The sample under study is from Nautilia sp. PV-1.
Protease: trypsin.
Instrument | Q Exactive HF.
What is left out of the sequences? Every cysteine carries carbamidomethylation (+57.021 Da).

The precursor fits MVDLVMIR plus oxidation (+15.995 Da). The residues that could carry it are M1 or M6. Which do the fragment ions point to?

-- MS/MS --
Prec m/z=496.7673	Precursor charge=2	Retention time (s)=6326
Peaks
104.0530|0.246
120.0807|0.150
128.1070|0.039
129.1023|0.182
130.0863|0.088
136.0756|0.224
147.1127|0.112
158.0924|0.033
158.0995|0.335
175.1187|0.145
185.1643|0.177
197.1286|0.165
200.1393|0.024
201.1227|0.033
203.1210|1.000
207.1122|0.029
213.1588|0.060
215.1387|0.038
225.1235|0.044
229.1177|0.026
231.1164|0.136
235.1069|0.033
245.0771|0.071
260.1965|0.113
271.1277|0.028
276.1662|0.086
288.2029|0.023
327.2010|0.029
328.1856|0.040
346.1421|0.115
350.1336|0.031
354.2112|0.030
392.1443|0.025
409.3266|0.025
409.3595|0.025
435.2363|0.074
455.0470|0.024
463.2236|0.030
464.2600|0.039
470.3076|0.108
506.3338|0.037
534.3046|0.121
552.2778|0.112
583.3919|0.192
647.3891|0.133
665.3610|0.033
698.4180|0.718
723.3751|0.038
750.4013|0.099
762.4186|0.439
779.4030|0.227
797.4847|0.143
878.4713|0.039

b2 at 231.1164, y5 at 647.3891 and y6 at 762.4186 can be matched with the modification on M6, but not with it on M1. It is on M6, making the peptide MVDLVM[Oxidation]IR.

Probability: 99%
Peak identities: 104.05 -> imm(M), 158.09 -> y1-NH3, 175.12 -> y1, 203.12 -> a2, 231.12 -> b2, 288.20 -> y2, 328.19 -> int. VDL, 346.14 -> b3, 435.24 -> y3, 470.31 -> y4-CH4SO, 534.30 -> y4, 583.39 -> y5-CH4SO, 647.39 -> y5, 698.42 -> y6-CH4SO, 762.42 -> y6, 797.48 -> y7-CH4SO